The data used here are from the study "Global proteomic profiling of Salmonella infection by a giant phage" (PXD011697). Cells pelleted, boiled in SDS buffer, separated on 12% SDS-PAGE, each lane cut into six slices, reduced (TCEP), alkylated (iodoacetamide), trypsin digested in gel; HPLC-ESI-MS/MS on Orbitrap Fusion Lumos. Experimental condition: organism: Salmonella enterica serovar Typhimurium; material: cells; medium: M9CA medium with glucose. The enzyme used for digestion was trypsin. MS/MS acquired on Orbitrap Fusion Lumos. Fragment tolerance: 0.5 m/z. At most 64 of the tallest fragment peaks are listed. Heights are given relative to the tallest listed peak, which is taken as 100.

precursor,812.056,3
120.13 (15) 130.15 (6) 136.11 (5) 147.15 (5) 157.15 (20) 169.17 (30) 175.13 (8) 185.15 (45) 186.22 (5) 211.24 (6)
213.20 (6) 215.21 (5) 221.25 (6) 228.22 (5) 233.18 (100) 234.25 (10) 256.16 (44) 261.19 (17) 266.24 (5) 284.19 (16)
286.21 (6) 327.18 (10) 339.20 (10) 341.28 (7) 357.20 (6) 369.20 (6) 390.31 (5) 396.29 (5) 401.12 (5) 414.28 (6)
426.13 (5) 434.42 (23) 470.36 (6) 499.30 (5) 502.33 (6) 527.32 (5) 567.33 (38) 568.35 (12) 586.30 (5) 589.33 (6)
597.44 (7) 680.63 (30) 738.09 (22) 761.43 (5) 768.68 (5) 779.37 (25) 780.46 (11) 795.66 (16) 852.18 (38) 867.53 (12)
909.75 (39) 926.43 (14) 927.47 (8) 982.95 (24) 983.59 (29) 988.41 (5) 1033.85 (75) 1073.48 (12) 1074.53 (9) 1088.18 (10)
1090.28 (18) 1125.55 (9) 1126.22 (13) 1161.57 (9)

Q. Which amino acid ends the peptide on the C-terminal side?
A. K = lysine.

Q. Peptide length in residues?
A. Number of residues: 20.

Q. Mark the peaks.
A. {"y(1) +K": 147.15, "y(2) +H": 284.19, "y(3) +W": 470.36, "y(4) +P": 567.33, "y(6) +PD": 779.37, "y(6)++": 390.31, "y(7) +F": 926.43, "y(8) +F": 1073.48, "b(2) +M(ox)I": 261.19, "b(17)++": 982.95, "y(1)-NH3": 130.15, "y(2)-H2O": 266.24, "y(6)-H2O": 761.43, "a(2)": 233.18, "imm(F)": 120.13, "y(4) iso1": 568.35, "y(6) iso1": 780.46, "y(7) iso1": 927.47, "y(8) iso1": 1074.53}

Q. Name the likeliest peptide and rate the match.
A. M(ox)IPDNSLSM(ox)VQLFFPDPWHK - confident, 99%

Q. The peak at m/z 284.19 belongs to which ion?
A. The ion at m/z 284.19 is y(2), corresponding to the last 2 residues (HK), charge 1+.

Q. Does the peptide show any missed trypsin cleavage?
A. No, none.